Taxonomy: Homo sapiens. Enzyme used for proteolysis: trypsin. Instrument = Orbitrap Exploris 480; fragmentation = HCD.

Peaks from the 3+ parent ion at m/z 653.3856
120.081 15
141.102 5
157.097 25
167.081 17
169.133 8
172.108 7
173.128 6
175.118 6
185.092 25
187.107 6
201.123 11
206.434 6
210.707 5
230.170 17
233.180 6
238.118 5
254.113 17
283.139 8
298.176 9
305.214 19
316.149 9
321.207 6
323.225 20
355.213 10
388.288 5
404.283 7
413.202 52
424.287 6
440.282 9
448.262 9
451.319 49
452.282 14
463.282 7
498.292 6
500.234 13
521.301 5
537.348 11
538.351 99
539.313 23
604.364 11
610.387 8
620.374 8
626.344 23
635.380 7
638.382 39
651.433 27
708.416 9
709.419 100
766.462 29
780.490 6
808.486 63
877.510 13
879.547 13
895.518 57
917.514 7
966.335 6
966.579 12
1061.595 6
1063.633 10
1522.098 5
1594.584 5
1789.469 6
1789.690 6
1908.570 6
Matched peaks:
* 451.319 = y1
* 538.351 = y2
* 651.433 = y3
* 766.462 = y4
* 879.547 = y5
* 966.579 = y6
* 1063.633 = y7
* 452.282 = b1
* 539.313 = b2
* 638.382 = b3
* 709.419 = b4
* 808.486 = b5
* 895.518 = b6
* 521.301 = b2-H2O
* 620.374 = b3-H2O
* 877.510 = b6-H2O
* 1061.595 = b8-H2O
* 424.287 = a1
* 610.387 = a3
* 780.490 = a5
* 157.097 = internal SP-CO
* 167.081 = internal SP-H2O
* 173.128 = internal SL-CO
* 185.092 = internal SP
* 187.107 = internal SV
* 201.123 = internal SL
* 298.176 = internal PSL
* 316.149 = internal SLD
* 413.202 = internal PSLD
* 120.081 = F immonium
* 305.214 = intact tag
Putative peptide: (tmtpro)-FSVAVSPSLDLSK(tmtpro)
Confidence in the match: confident
Modifications: a TMTpro tag on the N-terminus and a TMTpro tag on K13; Elemental formula: C77[13C]14H150N16[15N]4O26; Calculated mass: 1957.1381 Da; Error: -1.6 ppm; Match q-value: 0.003; Protein match: Filamin-A (FLNA, P21333); Neutral mass: 1957.135 Da; Stretches of unproven order: none